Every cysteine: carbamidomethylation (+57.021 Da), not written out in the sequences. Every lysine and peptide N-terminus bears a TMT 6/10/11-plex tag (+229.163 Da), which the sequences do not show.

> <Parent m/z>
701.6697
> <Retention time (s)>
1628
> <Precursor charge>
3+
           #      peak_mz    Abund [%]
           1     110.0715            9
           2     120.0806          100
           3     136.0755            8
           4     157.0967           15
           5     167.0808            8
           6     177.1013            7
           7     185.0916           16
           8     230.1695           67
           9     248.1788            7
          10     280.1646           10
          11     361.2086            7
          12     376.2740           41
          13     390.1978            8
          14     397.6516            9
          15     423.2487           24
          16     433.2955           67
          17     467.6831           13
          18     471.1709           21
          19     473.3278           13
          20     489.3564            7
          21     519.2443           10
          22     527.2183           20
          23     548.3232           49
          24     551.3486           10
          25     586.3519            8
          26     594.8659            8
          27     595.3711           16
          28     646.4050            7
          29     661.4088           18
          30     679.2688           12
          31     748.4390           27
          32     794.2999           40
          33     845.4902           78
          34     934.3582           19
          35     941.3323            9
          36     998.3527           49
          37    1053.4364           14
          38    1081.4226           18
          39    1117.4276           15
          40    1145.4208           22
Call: CECDM[Oxidation]GFLPSLDGK, 99%
Precursor error: -0.7 ppm; Bonds covered: 13 of 13; Protein's organism: Gallus gallus
Labelled peaks:
imm. F: 120.0806
internal PS-CO: 157.0967
internal PS-H2O: 167.0808
internal PS: 185.0916
intact tag: 230.1695
y1: 376.2740
b1: 390.1978
y6²⁺: 423.2487
y2: 433.2955
b2: 519.2443
y3: 548.3232
y4: 661.4088
b3: 679.2688
y5: 748.4390
b4: 794.2999
y6: 845.4902
b6-CH4SO: 934.3582
b5: 941.3323
b6: 998.3527
b7-CH4SO: 1081.4226
a7: 1117.4276
b7: 1145.4208

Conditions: Species of origin: Gallus gallus. Sample details: strain: specific-pathogen-free chicken; material: bursa of Fabricius; fraction: 8. The protein sample was treated with trypsin for digestion. Instrument: Q Exactive Plus, HCD.